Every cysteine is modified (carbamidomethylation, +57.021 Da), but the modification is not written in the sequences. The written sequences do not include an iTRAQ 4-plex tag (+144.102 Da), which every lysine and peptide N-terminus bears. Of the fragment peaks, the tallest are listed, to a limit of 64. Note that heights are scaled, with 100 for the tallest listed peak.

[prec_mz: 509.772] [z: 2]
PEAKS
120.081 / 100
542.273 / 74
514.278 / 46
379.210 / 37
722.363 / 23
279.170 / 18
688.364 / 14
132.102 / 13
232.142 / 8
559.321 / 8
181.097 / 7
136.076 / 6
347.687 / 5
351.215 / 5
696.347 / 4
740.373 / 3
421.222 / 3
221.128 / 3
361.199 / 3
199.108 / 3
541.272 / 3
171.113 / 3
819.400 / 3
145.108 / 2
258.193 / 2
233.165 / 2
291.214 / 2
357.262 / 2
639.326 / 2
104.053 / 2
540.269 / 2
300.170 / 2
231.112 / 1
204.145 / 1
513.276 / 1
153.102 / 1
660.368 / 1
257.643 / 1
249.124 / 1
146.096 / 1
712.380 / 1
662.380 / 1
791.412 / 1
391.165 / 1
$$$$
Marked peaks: 132.10 y1 | 279.17 y2 | 232.14 b1 | 379.21 b2 | 542.27 b3 | 639.33 b4 | 740.37 b5 | 361.20 b2-H2O | 722.36 b5-H2O | 204.15 a1 | 351.22 a2 | 514.28 a3 | 712.38 a5 | 171.11 internal PT-CO | 181.10 internal PT-H2O | 199.11 internal PT | 221.13 internal TF-CO | 231.11 internal TF-H2O | 249.12 internal TF | 120.08 imm. F | 136.08 imm. Y | 145.11 tag ion
Possible identities: {"SFYPTFL": "confident"}
Monoisotopic mass: 1017.5293 Da
Explained intensity: 85%
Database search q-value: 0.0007
Protein: Flavin-containing monooxygenase (Gm4846, B2RWH8)
Location: 246-252
Taxon: Mus musculus
Precursor neutral mass: 1017.529 Da
Residues whose order the peaks leave open: none

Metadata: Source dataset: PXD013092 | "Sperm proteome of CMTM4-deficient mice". The sample was sourced from Mus musculus. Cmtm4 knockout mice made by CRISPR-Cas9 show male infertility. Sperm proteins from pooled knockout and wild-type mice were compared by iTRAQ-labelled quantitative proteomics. Sample details: material: sperm; itraq mix: Cmtm4 knockout and wild type. Digestion was done with trypsin. Mass spectrometer: Q Exactive.